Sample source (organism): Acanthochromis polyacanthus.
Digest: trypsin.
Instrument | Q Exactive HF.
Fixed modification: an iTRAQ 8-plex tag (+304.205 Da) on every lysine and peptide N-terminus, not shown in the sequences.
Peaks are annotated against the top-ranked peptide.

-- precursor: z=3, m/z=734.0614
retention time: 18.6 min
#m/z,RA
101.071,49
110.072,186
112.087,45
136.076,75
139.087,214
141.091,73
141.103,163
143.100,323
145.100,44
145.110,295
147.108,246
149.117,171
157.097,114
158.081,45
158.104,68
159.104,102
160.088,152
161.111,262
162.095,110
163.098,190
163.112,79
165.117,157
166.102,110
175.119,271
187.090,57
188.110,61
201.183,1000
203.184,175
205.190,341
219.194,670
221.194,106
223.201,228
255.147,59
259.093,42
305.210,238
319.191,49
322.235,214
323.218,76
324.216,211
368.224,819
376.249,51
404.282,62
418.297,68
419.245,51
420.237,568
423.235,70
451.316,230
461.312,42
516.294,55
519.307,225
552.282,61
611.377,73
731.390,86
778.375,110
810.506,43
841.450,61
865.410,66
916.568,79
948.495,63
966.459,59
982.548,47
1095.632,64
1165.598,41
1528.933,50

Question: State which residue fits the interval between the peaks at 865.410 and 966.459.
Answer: It works out to 101.049, which fits threonine (T) (residue mass 101.048).

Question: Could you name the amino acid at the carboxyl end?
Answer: Arginine, R.

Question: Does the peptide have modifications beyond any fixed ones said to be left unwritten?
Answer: No.

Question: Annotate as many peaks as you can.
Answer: 175.119 is y1 +R | 423.235 is y3 +FT | 552.282 is y4 +E | 778.375 is y6 +PE | 865.410 is y7 +S | 966.459 is y8 +T | 841.450 is y12 2+ | 420.237 is b1 +D | 519.307 is b2 +V | 731.390 is b4 +PD | 112.087 is Imm-R-NH3

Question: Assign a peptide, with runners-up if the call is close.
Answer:
1. DVPDKATSPEEFTR (confidence 99%)

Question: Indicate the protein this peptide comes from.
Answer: Talin 2b (A0A3Q1EKJ5), residues 2175 to 2188 (not unique: other genes encoding it, 1).

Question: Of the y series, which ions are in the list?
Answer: y1, y3, y4, y6, y7, y8 and y12.

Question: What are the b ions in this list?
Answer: b1, b2 and b4.

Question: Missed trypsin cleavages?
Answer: The sequence shows 1: after K5.